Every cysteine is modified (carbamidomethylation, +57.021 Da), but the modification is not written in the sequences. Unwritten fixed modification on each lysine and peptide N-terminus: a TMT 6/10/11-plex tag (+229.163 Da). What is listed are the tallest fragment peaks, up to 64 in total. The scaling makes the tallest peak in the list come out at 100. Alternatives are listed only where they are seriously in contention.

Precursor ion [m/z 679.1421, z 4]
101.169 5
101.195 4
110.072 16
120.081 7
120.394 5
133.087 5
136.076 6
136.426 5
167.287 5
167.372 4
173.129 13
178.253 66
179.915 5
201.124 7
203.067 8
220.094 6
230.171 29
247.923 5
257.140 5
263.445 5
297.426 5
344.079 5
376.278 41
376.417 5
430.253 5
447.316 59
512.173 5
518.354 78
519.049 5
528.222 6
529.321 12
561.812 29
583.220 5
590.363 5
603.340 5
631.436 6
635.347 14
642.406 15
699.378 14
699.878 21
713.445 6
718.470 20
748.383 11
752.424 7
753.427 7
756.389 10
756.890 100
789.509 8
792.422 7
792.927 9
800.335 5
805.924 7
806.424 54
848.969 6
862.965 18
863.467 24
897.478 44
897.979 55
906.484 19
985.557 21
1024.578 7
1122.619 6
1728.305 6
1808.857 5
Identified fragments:
m/z 376.278: y1 +K
m/z 447.316: y2 +A
m/z 518.354: y3 +A
m/z 631.436: y4 +I
m/z 718.470: y5 +S
m/z 789.509: y6 +A
m/z 430.253: b2 +EA
m/z 529.321: b3 +V
m/z 642.406: b4 +I
m/z 713.445: b5 +A
m/z 985.557: b8 +SGQ
m/z 1122.619: b9 +H
m/z 561.812: b9^2
m/z 635.347: b10^2 +F
m/z 699.378: b11^2 +Q
m/z 756.890: b12^2 +D
m/z 806.424: b13^2 +V
m/z 862.965: b14^2 +L
m/z 906.484: b15^2 +S
m/z 748.383: b12-NH3^2
m/z 897.478: b15-H2O^2
m/z 897.979: b15-NH3^2
m/z 173.129: internal LS-CO
m/z 201.124: internal LS
m/z 528.222: internal HFQD
m/z 110.072: imm(H)
m/z 120.081: imm(F)
m/z 230.171: tag ion
m/z 699.878: b11^2 M+1
m/z 863.467: b14^2 M+1
Peptide candidates:
#1 EAVIASGQHFQDVLSIASIAAK | 99%
Modified residues: only the fixed ones
Matched intensity: 75%
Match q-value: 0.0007
Protein match: Putative cell wall binding repeat 2-containing protein (Dhaf_2155, B8FS51)
Residues: 169-190
Organism: Desulfitobacterium hafniense
Neutral mass: 2712.539 Da
Residues the ladder does not order: E1-A2, S6-Q8

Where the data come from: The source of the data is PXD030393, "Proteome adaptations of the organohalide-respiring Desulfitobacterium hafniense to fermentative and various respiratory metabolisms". In terms of species, the sample is from Desulfitobacterium hafniense DCB-2. Recorded for this sample: strain: DCB-2; material: cells; extract: OFF-Gel peptide fraction; fraction: 05. Protease used: trypsin. How were the spectra acquired? On Orbitrap Fusion Lumos, using HCD.